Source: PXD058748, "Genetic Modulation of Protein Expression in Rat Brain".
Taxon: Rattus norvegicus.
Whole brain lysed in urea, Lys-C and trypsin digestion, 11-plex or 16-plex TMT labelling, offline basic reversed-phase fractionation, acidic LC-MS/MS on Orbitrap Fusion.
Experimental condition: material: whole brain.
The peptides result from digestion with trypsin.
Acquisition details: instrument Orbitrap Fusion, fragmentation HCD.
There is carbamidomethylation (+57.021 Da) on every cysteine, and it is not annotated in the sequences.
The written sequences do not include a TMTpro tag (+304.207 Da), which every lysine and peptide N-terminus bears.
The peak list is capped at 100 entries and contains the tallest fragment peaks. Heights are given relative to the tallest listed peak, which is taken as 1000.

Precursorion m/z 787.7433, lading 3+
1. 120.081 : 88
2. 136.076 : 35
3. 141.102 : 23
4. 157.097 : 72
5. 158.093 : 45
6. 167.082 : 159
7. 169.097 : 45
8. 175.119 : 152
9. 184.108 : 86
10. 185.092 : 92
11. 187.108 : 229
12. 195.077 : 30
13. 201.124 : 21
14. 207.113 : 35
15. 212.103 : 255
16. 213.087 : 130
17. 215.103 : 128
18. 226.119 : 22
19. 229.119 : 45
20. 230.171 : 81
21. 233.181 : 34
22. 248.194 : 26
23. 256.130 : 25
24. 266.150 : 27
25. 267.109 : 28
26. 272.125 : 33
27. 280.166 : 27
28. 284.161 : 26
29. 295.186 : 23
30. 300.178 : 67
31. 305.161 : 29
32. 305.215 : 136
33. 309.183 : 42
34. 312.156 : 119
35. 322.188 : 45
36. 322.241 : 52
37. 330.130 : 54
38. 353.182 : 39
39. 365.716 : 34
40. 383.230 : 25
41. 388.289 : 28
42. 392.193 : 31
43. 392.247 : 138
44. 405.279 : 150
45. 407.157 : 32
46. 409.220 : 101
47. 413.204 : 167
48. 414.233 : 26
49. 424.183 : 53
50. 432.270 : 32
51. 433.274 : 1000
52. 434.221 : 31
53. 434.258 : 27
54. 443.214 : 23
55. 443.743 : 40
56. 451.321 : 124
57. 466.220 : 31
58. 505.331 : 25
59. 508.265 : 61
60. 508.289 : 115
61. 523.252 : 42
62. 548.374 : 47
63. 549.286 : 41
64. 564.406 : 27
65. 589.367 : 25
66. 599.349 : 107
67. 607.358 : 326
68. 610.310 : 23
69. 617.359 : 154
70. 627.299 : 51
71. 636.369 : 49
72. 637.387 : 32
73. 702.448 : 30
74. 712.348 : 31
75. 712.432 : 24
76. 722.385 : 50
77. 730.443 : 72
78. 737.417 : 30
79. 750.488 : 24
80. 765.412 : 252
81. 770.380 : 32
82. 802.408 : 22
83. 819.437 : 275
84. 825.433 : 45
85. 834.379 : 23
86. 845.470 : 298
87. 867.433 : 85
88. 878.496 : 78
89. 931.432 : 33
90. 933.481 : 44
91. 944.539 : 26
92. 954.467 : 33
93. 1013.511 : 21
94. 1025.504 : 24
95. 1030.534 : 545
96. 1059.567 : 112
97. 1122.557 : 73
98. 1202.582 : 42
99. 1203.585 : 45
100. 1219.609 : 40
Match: QPSLDVDVGDPNPDVVSFR with an M+1 precursor, probability 0.90
Mods: only the fixed ones | Formula: C97[13C]7H163N25[15N]2O35 | Calculated monoisotopic mass: 2359.1980 Da | Measured neutral mass: 2360.208 Da (M+1 peak)
Identified fragments:
175.119 y1 +R
322.188 y2 +F
409.220 y3 +S
508.289 y4 +V
607.358 y5 +V
722.385 y6 +D
819.437 y7 +P
933.481 y8 +N
1030.534 y9 +P
1202.582 y11 +GD
433.274 b1 +Q
617.359 b3 +PS
730.443 b4 +L
845.470 b5 +D
944.539 b6 +V
1059.567 b7 +D
158.093 y1-NH3
305.161 y2-NH3
392.193 y3-NH3
353.182 y6-NH3++
802.408 y7-NH3
1013.511 y9-NH3
599.349 b3-H2O
712.432 b4-H2O
405.279 a1
589.367 a3
702.448 a4
157.097 internal VG
167.082 internal PS-H2O
169.097 internal VS-H2O
184.108 internal PN-CO
185.092 internal PS
187.108 internal VS
201.124 internal SL
212.103 internal PN
213.087 internal DP
215.103 internal DV
229.119 internal LD
272.125 internal DVG
312.156 internal PDV
330.130 internal DVD
413.204 internal PSLD
424.183 internal DPNP
443.214 internal LDVD
523.252 internal PNPDV
627.299 internal PSLDVD
120.081 immonium F
305.215 cleaved tag
1203.585 y11 iso1